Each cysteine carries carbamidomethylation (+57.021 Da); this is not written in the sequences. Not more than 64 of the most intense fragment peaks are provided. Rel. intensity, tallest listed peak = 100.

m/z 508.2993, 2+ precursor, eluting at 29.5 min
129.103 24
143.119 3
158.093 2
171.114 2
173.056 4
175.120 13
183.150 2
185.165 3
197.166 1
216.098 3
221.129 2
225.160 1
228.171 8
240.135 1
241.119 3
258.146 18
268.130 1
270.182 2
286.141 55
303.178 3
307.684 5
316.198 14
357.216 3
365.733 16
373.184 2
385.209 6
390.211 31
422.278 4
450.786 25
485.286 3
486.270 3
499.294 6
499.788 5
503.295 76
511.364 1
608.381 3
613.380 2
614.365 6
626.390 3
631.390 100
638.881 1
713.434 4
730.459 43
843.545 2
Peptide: DGLVKLSQR [secure, 99%]
Modifications: none; Elemental formula: C43H78N14O14; Calculated mass: 1014.5822 Da; Precursor error: +1.8 ppm; Explained intensity: 92%; Bonds covered: 8 of 8; Protein's organism: Homo sapiens; Observed mass: 1014.584 Da
Assignments: 143.119 = int. GL-CO | 158.093 = y_1-NH3 | 171.114 = int. GL | 173.056 = b_2 | 175.120 = y_1 | 216.098 = int. SQ | 228.171 = int. VK | 258.146 = a_3 | 268.130 = b_3-H2O | 270.182 = int. GLV | 286.141 = b_3 | 303.178 = y_2 | 307.684 = y_5-NH3++ | 316.198 = y_5++ | 357.216 = b_7++ | 365.733 = y_6++ | 373.184 = y_3-NH3 | 385.209 = b_4 | 390.211 = y_3 | 422.278 = y_7++ | 450.786 = y_8++ | 485.286 = y_4-H2O | 486.270 = y_4-NH3 | 499.294 = p-H2O++ | 499.788 = p-NH3++ | 503.295 = y_4 | 608.381 = b_6-H2O | 613.380 = y_5-H2O | 614.365 = y_5-NH3 | 626.390 = b_6 | 631.390 = y_5 | 713.434 = y_6-NH3 | 730.459 = y_6 | 843.545 = y_7

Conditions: The material is from Homo sapiens. Protease for the digest: trypsin. Method used for fragmentation: HCD.